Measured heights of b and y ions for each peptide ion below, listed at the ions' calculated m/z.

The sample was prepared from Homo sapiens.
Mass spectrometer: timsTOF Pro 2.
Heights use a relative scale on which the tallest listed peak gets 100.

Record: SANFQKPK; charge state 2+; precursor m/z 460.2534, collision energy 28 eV
244.166, 14.00 y2
273.119, 9.77 b3
372.261, 17.65 y3
420.188, 9.88 b4
500.319, 25.66 y4
548.246, 6.59 b5
647.388, 40.70 y5
676.341, 2.82 b6
761.430, 100.00 y6
773.394, 3.29 b7
832.468, 7.29 y7

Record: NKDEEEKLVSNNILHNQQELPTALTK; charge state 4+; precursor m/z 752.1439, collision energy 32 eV
243.145, 59.08 b2
248.160, 28.42 y2
315.695, 64.79 y6^2+
358.172, 53.42 b3
437.201, 72.71 b7^2+
493.743, 95.46 b8^2+
533.329, 12.50 y5
543.277, 77.29 b9^2+
586.793, 100.00 b10^2+
616.257, 82.96 b5
621.838, 48.85 y11^2+
630.382, 92.04 y6
690.367, 61.38 y12^2+
743.466, 57.96 y7
745.300, 89.79 b6
746.910, 69.34 y13^2+
757.378, 81.84 b13^2+
803.452, 55.66 y14^2+
813.920, 81.84 b14^2+
860.473, 54.54 y15^2+
872.509, 93.16 y8
873.395, 64.79 b7
882.450, 79.54 b15^2+
917.495, 51.12 y16^2+
961.010, 76.12 y17^2+
1000.567, 14.77 y9
1010.545, 63.62 y18^2+
1067.087, 95.46 y19^2+
1067.530, 80.66 b18^2+
1128.626, 27.27 y10
1132.051, 65.92 b19^2+
1188.593, 55.66 b20^2+
1324.698, 56.84 y23^2+

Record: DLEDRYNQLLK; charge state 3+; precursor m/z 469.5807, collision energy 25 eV
260.197, 26.10 y2
501.340, 32.18 y4
525.291, 38.70 y8^2+
589.812, 100.00 y9^2+
615.382, 19.57 y5
646.354, 28.69 y10^2+

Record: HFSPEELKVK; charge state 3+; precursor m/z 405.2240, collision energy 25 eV
285.135, 100.00 b2
372.167, 77.15 b3
374.276, 20.37 y3
421.753, 70.36 y7^2+
465.269, 48.14 y8^2+
469.219, 32.71 b4
484.745, 45.68 b8^2+
487.360, 48.75 y4
534.280, 24.69 b9^2+
538.803, 37.04 y9^2+
598.262, 69.14 b5
616.403, 93.85 y5
727.305, 79.00 b6
745.445, 74.71 y6
840.389, 22.22 b7
842.498, 31.47 y7

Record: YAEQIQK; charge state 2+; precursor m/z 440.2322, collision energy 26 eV
275.171, 11.05 y2
364.150, 17.09 b3
388.255, 15.58 y3
492.209, 7.29 b4
516.314, 25.37 y4
605.293, 9.30 b5
645.357, 88.96 y5
716.394, 100.00 y6
733.352, 19.35 b6

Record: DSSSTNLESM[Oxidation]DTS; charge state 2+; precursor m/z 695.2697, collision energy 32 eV
377.130, 34.11 b4
469.160, 91.75 y4
478.178, 71.78 b5
556.192, 62.35 y5
592.221, 51.76 b6
685.234, 37.65 y6
705.305, 81.15 b7
798.319, 52.93 y7
834.348, 82.37 b8
912.362, 11.77 y8
921.380, 75.29 b9
1013.409, 100.00 y9
1068.415, 63.53 b10
1100.441, 54.10 y10
1183.442, 78.81 b11

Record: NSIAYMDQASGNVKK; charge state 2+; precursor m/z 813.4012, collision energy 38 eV
275.208, 58.06 y2
315.166, 77.44 b3
386.203, 95.95 b4
545.341, 26.61 y5
549.267, 16.93 b5
632.373, 56.45 y6
680.307, 49.19 b6
703.410, 100.00 y7
795.334, 37.92 b7
831.468, 58.06 y8
923.393, 30.64 b8
946.495, 34.67 y9
1077.536, 71.78 y10
1081.462, 49.19 b10
1240.599, 41.14 y11
1311.636, 38.72 y12
1424.720, 21.78 y13

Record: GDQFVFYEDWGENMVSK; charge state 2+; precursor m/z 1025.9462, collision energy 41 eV
234.145, 58.35 y2
301.114, 23.33 b3
333.213, 35.84 y3
448.183, 58.35 b4
547.251, 100.00 b5
578.297, 23.33 y5
694.320, 45.00 b6
707.339, 59.18 y6
764.361, 35.84 y7
857.383, 51.66 b7
950.440, 10.83 y8
986.425, 34.16 b8
1065.467, 33.33 y9
1101.452, 23.33 b9
1194.510, 42.50 y10
1287.532, 19.17 b10
1357.573, 35.01 y11
1504.641, 45.00 y12
1603.710, 38.33 y13

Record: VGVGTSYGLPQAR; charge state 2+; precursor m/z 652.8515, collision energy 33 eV
246.156, 27.56 y2
256.166, 26.83 b3
374.215, 12.13 y3
414.235, 13.60 b5
471.267, 100.00 y4
584.352, 13.23 y5
641.373, 53.32 y6
664.330, 19.85 b7
721.352, 16.54 b8
804.436, 52.20 y7
834.436, 14.71 b9
891.468, 24.27 y8
992.516, 18.75 y9
1049.537, 30.15 y10
1059.547, 4.41 b11
1205.627, 7.72 y12